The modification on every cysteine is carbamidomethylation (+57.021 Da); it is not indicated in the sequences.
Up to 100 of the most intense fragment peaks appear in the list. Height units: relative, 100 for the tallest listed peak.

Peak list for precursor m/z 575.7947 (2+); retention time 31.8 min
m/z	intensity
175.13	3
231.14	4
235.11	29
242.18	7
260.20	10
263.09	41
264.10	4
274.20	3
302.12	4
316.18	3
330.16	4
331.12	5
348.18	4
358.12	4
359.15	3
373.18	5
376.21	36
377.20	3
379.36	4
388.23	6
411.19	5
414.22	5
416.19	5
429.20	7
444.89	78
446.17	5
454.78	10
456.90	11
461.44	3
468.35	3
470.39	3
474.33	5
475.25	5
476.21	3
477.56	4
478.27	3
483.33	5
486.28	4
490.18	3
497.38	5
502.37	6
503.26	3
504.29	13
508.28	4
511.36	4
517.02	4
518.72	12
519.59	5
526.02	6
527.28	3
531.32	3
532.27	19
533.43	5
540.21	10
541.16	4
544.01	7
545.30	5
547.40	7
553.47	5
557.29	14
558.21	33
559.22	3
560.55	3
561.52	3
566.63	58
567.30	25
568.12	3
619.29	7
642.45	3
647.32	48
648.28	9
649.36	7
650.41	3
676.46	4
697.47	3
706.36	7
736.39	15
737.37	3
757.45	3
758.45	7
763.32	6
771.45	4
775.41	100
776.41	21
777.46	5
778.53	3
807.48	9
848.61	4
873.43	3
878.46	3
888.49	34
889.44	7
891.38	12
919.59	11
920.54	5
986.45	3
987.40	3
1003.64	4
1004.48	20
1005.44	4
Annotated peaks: 775.41 y7, 444.89 y8²⁺, 566.63 p-H2O²⁺, 647.32 y6, 263.09 b2, 376.21 b3, 888.49 y8, 235.11 a2, 776.41 y7 13C, 1004.48 b9, 532.27 y5, 504.29 b4, 891.38 b8, 260.20 y2, 648.28 y6 13C, 619.29 b5, 889.44 y8 13C, 706.36 b6, 242.18 y2-H2O, 388.23 y3, 763.32 b7, 533.43 y5 13C, 348.18 a3, 358.12 b3-H2O, 1005.44 b9 13C, 486.28 b4-H2O, 757.45 y7-H2O, 377.20 b3 13C, 987.40 b9-NH3, 986.45 b9-H2O, 873.43 b8-H2O
Proposed sequence: DFIQDSGQIK
Reliability: 0.99
Competing matches: none close
Mods: none
Chemical formula: C50H79N13O18
Monoisotopic mass: 1149.5666 Da
Intensity explained: 61%
Backbone bonds with an ion: 8 of 9
Cleavage: one end was not made by the enzyme

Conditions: Recorded for this sample: run type: standard; material: synthetic tryptic peptide pool. These are CID spectra acquired on Orbitrap Fusion ETD. The fragment scans are low resolution (about ±0.5 m/z). No biological sample was used; the peptides were synthesised.